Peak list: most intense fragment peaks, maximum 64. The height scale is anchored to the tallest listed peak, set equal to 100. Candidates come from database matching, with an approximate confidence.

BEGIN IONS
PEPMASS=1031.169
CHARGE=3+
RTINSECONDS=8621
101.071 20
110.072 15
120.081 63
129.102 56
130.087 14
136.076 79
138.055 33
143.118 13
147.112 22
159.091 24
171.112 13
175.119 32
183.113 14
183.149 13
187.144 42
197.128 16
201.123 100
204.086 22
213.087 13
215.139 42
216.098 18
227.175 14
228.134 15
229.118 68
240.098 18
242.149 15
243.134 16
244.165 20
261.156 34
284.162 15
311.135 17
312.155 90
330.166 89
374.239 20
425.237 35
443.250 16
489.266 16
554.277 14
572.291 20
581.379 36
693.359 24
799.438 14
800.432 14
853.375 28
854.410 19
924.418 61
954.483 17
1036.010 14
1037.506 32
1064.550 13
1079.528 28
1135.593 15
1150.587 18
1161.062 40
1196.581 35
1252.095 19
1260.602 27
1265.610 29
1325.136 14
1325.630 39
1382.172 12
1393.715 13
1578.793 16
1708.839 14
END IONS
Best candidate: DLTLEQAYSYTVENAKDIIAC(cam)GFDINK
Probability: 99%
Other candidates: none
Modifications: carbamidomethylation on C21
Molecular formula: C136H211N33O47S
Share of listed intensity explained: 77%
Cleavages seen: 22 of 26
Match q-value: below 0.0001
Identified fragments:
  101.071 imm. Q
  120.081 imm. F
  129.102 y1-H2O
  130.087 y1-NH3
  136.076 imm. Y
  147.112 y1
  187.144 int LT-CO
  197.128 int LT-H2O
  201.123 a2
  215.139 int LT
  227.175 int II
  228.134 int IN
  229.118 b2
  243.134 int LE
  261.156 y2
  312.155 b3-H2O
  330.166 b3
  374.239 y3
  425.237 b4-H2O
  443.250 b4
  489.266 y4
  554.277 b5-H2O
  572.291 b5
  693.359 y6
  853.375 y7
  854.410 y15(2+)
  924.418 y8
  954.483 y17(2+)
  1036.010 y18(2+)
  1037.506 y9
  1079.528 y19(2+)
  1150.587 y10
  1161.062 y20(2+)
  1196.581 y21(2+)
  1252.095 y22-NH3(2+)
  1260.602 y22(2+)
  1265.610 y11
  1325.136 y23(2+)
  1325.630 y23(2+)+i
  1393.715 y12
  1578.793 y14

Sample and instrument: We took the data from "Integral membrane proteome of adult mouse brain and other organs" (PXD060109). Derived from Mus musculus. Sample details: genotype: wild type; material: lung; extract: integral membrane fraction (carbonate-extracted); time: adult. Protease used: trypsin.